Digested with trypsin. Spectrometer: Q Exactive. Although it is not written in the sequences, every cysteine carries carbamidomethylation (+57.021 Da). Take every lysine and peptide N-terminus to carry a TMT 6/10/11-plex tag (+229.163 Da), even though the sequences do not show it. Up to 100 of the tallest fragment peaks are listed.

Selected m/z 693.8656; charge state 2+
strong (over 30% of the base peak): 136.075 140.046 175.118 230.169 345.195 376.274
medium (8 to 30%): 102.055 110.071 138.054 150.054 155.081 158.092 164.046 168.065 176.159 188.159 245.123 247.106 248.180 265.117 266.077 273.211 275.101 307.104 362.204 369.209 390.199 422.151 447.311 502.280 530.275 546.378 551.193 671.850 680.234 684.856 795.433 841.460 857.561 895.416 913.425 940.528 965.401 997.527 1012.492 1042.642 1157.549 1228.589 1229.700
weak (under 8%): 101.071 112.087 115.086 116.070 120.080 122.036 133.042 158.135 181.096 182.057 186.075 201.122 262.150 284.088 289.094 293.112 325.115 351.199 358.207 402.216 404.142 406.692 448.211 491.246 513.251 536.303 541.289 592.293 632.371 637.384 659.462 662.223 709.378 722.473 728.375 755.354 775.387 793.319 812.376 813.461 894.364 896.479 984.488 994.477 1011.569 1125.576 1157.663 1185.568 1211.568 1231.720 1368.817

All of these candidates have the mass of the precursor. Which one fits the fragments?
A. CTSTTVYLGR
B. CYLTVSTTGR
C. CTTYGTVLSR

C; CTTYGTVLSR. Ion matches (b and y): 5 for A, 3 for B and 14 for C.

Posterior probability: 99%
Ion assignments:
* 230.169 = cleaved tag
* 175.118 = y1
* 136.075 = Y immonium
* 913.425 = b6
* 1012.492 = b7
* 997.527 = y9
* 684.856 = precursor-18^2
* 390.199 = b1
* 362.204 = a1
* 245.123 = y2-17
* 158.092 = y1-17
* 795.433 = y7
* 895.416 = b6-18
* 812.376 = b5
* 592.293 = b3
* 896.479 = y8
* 112.087 = R-17 immonium
* 755.354 = b4
* 358.207 = y3-17
* 1125.576 = b8
* 632.371 = y6
* 491.246 = b2
* 133.042 = C(cam) immonium
* 262.150 = y2
* 994.477 = b7-18